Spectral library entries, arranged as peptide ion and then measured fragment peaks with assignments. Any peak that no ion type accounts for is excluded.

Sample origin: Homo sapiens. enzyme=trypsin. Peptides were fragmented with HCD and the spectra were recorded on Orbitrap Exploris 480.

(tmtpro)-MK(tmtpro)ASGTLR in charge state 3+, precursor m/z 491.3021
[112.087,15.1] immonium R-NH3
[157.108,3.5] y1-H2O
[158.092,22.4] y1-NH3
[175.119,100.0] y1
[271.176,7.5] y2-NH3
[288.203,7.5] y2
[305.215,22.3] cleaved tag
[408.259,4.6] a1
[434.782,8.1] b2 2+
[436.255,10.8] b1
[446.273,7.1] y4
[470.301,7.3] b3 2+
[513.813,4.1] b4 2+
[533.302,8.8] y5
[542.328,12.1] b5 2+
[583.844,4.7] b6-H2O 2+
[592.851,8.7] b6 2+
[604.342,14.4] y6
Reliability: confident

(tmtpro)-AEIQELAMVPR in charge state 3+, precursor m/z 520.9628
[112.087,6.2] immonium R-NH3
[158.093,5.7] y1-NH3
[175.119,19.1] y1
[185.128,4.3] internal-LA
[197.129,7.4] internal-VP
[231.116,3.5] internal-MV
[254.162,3.8] y2-H2O
[255.145,30.3] y2-NH3
[272.172,24.7] y2
[305.215,28.2] cleaved tag
[348.257,8.3] a1
[371.240,5.1] y3
[376.251,27.7] b1
[477.300,10.7] a2
[502.282,24.9] y4
[505.294,100.0] b2
[573.318,41.1] y5
[590.383,7.6] a3
[618.378,32.5] b3
[686.402,18.4] y6
[746.438,12.2] b4
[815.447,17.0] y7
[875.481,12.5] b5
Reliability: confident